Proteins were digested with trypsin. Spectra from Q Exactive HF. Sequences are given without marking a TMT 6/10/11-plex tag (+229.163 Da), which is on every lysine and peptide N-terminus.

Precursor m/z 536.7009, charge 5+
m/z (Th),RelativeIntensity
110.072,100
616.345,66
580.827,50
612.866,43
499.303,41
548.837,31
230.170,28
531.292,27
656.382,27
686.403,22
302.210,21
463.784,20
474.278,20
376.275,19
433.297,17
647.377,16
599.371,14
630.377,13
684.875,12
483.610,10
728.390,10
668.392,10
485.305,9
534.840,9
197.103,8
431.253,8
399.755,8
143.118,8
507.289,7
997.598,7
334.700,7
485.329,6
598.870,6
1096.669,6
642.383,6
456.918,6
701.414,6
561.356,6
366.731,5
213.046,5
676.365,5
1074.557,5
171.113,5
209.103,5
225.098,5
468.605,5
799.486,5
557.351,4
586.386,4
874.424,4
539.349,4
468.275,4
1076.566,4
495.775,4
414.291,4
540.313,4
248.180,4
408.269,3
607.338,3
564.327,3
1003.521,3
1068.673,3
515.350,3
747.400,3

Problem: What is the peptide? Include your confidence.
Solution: LRGIEQAVQSHAVAEEEARK (confidence 99%)

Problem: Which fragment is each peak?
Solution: 110.072: imm(H), 143.118: int GI-CO, 171.113: int GI, 197.103: int SH-CO, 209.103: int HA, 225.098: int SH, 230.170: whole tag, 302.210: y3++, 366.731: y4++, 376.275: y1, 399.755: b5++, 431.253: y5++, 456.918: y10+++, 463.784: b6++, 483.610: b11+++, 495.775: y6++, 499.303: b7++, 507.289: b12+++, 515.350: y2-NH3, 531.292: y7++, 539.349: b3-NH3, 540.313: b13+++, 548.837: b8++, 580.827: y8++, 586.386: y3-NH3, 607.338: y9-H2O++, 612.866: b9++, 616.345: y9++, 647.377: b10-H2O++, 656.382: b10++, 676.365: y10-NH3++, 684.875: y10++, 728.390: y11++, 997.598: b7, 1068.673: a8, 1074.557: b18++, 1096.669: b8